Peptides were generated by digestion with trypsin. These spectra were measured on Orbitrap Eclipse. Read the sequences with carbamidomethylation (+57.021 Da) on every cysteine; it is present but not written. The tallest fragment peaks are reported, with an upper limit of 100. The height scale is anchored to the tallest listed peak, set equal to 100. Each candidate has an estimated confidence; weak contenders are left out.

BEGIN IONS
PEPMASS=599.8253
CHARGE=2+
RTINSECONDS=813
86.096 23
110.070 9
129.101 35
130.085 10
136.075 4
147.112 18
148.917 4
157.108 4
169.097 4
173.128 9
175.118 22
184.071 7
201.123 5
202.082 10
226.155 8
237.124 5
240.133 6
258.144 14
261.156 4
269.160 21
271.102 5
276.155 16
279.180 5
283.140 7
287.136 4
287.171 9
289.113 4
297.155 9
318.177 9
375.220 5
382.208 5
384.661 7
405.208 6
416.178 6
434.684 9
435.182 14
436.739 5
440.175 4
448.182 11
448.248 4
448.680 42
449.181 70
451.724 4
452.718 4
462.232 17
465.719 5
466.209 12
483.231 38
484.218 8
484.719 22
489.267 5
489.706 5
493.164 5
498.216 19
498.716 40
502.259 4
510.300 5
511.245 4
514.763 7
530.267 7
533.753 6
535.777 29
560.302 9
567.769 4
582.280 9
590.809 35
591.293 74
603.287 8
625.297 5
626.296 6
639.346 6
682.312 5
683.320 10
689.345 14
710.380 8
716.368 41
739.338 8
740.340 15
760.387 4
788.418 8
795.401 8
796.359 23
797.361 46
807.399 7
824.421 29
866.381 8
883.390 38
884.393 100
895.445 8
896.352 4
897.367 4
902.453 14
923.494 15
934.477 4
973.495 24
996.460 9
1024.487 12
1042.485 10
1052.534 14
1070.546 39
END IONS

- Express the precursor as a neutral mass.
  It is 1197.636 Da, since (m/z − 1.00728) × 2 gives that value.

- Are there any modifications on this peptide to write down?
  No modifications to list.

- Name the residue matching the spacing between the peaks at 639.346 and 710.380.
  The two peaks differ by 71.034; this matches alanine (A), residue mass 71.037.

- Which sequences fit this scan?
  KPANVEANVEK, probability 0.99

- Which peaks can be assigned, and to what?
  y1-H2O at 129.101; y1-NH3 at 130.085; y1 at 147.112; b2 at 226.155; y2-H2O at 258.144; y2 at 276.155; b3-H2O at 279.180; internal PAN at 283.140; y3 at 375.220; internal PANV at 382.208; y8++ at 451.724; y4 at 489.267; b5 at 510.300; y10++ at 535.777; y5 at 560.302; precursor-H2O++ at 590.809; b6 at 639.346; y6 at 689.345; b7 at 710.380; y7 at 788.418; b8-NH3 at 807.399; b8 at 824.421; y8 at 902.453; b9 at 923.494; y9 at 973.495; b10 at 1052.534; y10 at 1070.546
Likely co-fragmented peptide: GGSISGGGYGSGGGK (2+, m/z 599.28): b3 at 202.082; y3 at 261.156; y4 at 318.177; y5 at 405.208; y6 at 462.232; y7 at 625.297; y8 at 682.312; y9 at 739.338; y10 at 796.359; y11 at 883.390